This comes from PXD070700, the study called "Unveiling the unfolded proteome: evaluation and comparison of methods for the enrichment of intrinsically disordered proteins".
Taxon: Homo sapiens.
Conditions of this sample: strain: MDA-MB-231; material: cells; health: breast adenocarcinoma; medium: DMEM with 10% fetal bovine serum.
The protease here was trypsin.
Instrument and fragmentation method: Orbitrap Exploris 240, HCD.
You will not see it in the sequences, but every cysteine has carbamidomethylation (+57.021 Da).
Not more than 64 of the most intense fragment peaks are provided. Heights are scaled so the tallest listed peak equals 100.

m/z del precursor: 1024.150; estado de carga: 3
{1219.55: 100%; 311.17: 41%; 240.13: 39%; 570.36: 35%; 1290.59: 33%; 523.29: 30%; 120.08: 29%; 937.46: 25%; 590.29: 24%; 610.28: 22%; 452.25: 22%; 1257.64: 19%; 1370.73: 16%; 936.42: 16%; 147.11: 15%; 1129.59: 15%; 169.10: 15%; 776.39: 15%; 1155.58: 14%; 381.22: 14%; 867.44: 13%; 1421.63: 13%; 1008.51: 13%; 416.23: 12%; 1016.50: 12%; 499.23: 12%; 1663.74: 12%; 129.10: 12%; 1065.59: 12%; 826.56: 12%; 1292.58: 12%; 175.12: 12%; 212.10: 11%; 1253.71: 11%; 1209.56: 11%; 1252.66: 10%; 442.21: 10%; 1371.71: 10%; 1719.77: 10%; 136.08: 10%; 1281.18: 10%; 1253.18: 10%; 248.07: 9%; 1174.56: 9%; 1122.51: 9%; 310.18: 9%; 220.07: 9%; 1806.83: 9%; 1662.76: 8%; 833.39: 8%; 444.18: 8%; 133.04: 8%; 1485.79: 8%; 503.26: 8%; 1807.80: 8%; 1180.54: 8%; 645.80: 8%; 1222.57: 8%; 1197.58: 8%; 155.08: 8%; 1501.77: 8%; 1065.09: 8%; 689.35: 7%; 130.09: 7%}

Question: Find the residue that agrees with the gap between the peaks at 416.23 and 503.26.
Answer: Subtraction gives 87.03, which matches the residue mass of serine (S) (87.03).

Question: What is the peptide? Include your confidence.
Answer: [+42.0106]-AVPAAAMGPSALGQSGPGSMAPWCSVSSGPSR - confident

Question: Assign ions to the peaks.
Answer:
y11	1219.55
int(PAAA)	311.17
int(PAA)	240.13
y12	1290.59
b6	523.29
y6	590.29
y11++	610.28
b5	452.25
y9	936.42
y8	776.39
b4	381.22
y13	1421.63
y4	416.23
int(PAAAMG)	499.23
y1	175.12
int(GPG)	212.10
int(PAAAM)	442.21
y17	1719.77
y10	1122.51
b3	310.18
y16	1662.76
imm(C(cam))	133.04
y5	503.26
y24++	1180.54
y12++	645.80
y7	689.35

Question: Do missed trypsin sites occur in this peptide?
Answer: Missed sites: 0.